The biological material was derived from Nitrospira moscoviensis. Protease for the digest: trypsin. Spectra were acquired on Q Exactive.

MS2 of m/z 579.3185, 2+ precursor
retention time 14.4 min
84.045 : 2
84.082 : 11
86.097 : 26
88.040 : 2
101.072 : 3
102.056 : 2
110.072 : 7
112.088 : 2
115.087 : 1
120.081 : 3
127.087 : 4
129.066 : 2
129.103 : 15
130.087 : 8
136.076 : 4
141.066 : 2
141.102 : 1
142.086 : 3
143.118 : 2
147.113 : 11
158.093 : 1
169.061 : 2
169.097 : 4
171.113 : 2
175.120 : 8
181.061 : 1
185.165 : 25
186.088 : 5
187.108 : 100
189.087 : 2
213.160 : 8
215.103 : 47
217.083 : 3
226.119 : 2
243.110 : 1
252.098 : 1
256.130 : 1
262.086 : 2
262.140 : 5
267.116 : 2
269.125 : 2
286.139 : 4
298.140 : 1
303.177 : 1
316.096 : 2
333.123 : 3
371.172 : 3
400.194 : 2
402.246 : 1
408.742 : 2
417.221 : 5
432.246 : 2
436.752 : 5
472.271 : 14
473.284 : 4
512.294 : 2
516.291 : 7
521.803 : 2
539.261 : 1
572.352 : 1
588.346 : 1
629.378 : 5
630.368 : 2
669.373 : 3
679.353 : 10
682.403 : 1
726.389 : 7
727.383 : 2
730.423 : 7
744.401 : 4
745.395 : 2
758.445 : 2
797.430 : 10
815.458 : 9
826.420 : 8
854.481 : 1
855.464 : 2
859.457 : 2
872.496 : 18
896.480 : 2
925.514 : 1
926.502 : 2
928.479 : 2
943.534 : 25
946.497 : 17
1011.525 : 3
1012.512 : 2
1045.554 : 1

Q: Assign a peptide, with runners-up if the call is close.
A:
1. DVAGGGLRGLDK	0.99

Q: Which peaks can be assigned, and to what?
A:
ion	m/z
imm(K-NH3)	84.082
imm(L/I)	86.097
a1	88.040
internal AG-CO	101.072
imm(R-NH3)	112.088
internal AG	129.066
y1-H2O	129.103
y1-NH3	130.087
internal VA-CO	143.118
y1	147.113
internal VA	171.113
a2	187.108
b2	215.103
internal AGGG	243.110
y2	262.140
b3	286.139
y4	432.246
y9^2	436.752
y10^2	472.271
y11^2	521.803
y5	588.346
b8	726.389
y7	758.445
y9-H2O	854.481
y9-NH3	855.464
y9	872.496
y10-H2O	925.514
y10-NH3	926.502
y10	943.534
b11	1011.525
Another precursor seems to contribute: ANM(ox)FYVNQR/2 at m/z 579.77, with y1 175.120, b2 186.088, y2 303.177, b3 333.123, y3 417.221, y4 516.291, y5 679.353, y6 826.420